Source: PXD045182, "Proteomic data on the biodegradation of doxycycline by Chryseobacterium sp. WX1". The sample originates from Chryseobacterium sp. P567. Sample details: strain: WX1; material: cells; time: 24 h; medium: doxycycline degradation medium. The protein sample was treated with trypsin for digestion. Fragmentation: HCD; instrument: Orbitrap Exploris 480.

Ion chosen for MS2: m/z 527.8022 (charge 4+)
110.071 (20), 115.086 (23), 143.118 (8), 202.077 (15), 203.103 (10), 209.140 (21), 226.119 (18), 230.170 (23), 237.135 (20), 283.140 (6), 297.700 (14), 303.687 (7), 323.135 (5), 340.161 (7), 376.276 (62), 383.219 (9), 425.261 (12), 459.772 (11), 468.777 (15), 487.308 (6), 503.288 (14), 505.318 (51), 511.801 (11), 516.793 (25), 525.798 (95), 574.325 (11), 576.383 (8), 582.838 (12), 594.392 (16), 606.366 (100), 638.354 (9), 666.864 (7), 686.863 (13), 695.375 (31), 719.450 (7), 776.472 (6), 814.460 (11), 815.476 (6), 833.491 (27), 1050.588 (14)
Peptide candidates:
1. HVK(+229.16)PSASNPQGGITEK(+229.16) 99%
Modified residues: a TMT 6/10/11-plex tag on K3 and a TMT 6/10/11-plex tag on K16 | Precursor error: +0.3 ppm | Share of listed intensity explained: 86% | Bond coverage: 12 of 15 | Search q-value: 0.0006 | Source protein: Large ribosomal subunit protein uL24 (rplX, A0A411DNG5) | Location: 52-67 | Precursor neutral mass: 2107.180 Da | Order not shown by the fragments: H1-V2, P4-A6
Marked peaks:
110.071 20 imm. H
115.086 23 unknown
143.118 8 unknown
202.077 15 unknown
203.103 10 unknown
209.140 21 a2
226.119 18 int(PQ)
230.170 23 tag ion
237.135 20 b2
283.140 6 int(PQG)
297.700 14 b3++
303.687 7 y3++
323.135 5 unknown
340.161 7 int(NPQ)
376.276 62 y1
383.219 9 b9+++
425.261 12 b6++
459.772 11 b7-H2O++
468.777 15 b7++
487.308 6 y2-H2O
503.288 14 unknown
505.318 51 y2
511.801 11 unknown
516.793 25 b8-H2O++
525.798 95 b8++
574.325 11 b9++
576.383 8 b3-H2O
582.838 12 unknown
594.392 16 b3
606.366 100 y3
638.354 9 b10++
666.864 7 b11++
686.863 13 b12-NH3++
695.375 31 b12++
719.450 7 y4
776.472 6 y5
814.460 11 unknown
815.476 6 y6-H2O
833.491 27 y6
1050.588 14 b8